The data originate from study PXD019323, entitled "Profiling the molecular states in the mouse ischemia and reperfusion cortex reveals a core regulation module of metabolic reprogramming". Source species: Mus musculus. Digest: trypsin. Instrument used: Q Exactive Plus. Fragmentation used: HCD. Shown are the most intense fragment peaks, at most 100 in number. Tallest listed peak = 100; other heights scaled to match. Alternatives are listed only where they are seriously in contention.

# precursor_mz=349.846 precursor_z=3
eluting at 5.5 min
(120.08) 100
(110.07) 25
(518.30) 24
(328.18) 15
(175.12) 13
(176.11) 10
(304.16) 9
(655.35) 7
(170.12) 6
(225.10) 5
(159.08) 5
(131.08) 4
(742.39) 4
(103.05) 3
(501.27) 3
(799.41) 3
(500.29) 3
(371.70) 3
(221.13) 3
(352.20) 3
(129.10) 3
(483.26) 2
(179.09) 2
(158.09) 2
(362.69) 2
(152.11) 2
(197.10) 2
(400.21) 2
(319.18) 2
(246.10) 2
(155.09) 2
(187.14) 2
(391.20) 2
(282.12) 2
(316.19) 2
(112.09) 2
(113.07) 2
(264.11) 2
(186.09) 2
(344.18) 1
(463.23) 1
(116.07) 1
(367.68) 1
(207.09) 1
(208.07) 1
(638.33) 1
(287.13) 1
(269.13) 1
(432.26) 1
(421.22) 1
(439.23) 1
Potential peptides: {"FTGSHK[hydroxyisobutyryl]ER": "probable"}
PTMs: hydroxyisobutyrylation on K6 | Share of listed intensity explained: 85% | Backbone bonds with an ion: 6 of 7 | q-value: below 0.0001 | Organism: Mus musculus | Residues the ladder does not order: F1-T2
Fragment annotation:
imm. H	110.07
imm. R-NH3	112.09
imm. F	120.08
internal TG-CO	131.08
y(1)-NH3	158.09
internal TG	159.08
y(1)	175.12
internal SH-CO	197.10
internal SH-H2O	207.09
a(2)	221.13
internal SH	225.10
internal GSH-H2O	264.11
internal GSH	282.12
y(2)-NH3	287.13
y(2)	304.16
internal K[hydroxyisobutyryl]E-CO	316.19
y(4)-H2O++	319.18
y(4)++	328.18
internal K[hydroxyisobutyryl]E	344.18
internal HK[hydroxyisobutyryl]	352.20
y(5)-H2O++	362.69
y(5)++	371.70
y(6)-H2O++	391.20
y(6)++	400.21
internal SHK[hydroxyisobutyryl]-H2O	421.22
internal SHK[hydroxyisobutyryl]	439.23
y(3)-H2O	500.29
y(3)-NH3	501.27
y(3)	518.30
y(4)-NH3	638.33
y(4)	655.35
y(5)	742.39
y(6)	799.41